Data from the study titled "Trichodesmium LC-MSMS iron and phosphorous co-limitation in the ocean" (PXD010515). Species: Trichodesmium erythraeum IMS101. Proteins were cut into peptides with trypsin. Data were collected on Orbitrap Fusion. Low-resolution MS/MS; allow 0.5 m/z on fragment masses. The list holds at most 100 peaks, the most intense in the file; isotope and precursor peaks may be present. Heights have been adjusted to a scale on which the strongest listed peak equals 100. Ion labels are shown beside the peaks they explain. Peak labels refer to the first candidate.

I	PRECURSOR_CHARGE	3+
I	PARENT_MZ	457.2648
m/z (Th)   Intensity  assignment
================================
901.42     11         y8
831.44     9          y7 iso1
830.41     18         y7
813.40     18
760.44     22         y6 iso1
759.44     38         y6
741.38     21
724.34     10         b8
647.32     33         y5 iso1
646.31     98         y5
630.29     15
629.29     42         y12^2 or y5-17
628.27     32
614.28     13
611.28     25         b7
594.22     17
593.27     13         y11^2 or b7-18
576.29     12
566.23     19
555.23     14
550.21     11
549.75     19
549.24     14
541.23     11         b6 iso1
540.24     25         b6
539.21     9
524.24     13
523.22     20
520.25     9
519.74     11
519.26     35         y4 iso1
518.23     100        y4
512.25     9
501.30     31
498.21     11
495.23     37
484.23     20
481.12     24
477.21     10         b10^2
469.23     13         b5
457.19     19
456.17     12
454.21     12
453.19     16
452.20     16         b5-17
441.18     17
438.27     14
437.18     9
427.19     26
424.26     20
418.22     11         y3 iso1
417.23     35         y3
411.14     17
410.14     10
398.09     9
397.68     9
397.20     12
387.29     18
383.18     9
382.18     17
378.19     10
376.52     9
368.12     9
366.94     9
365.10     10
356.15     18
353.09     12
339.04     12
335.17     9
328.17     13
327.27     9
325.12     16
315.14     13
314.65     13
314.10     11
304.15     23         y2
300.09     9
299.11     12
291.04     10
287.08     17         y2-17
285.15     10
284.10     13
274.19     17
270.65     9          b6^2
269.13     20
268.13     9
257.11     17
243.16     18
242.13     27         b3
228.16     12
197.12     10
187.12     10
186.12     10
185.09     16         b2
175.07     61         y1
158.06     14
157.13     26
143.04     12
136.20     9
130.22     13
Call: LAGLNAAIQTIER (99%)
Mods: none
Mass error: +0.0 ppm
Explained intensity: 40%
Protein: Uncharacterized protein (Tery_0068, Q11A97)
Protein positions: 47-59
Organism: Trichodesmium erythraeum
Neutral mass: 1368.773 Da
Residues whose order the peaks leave open: L1-A2, L4-N5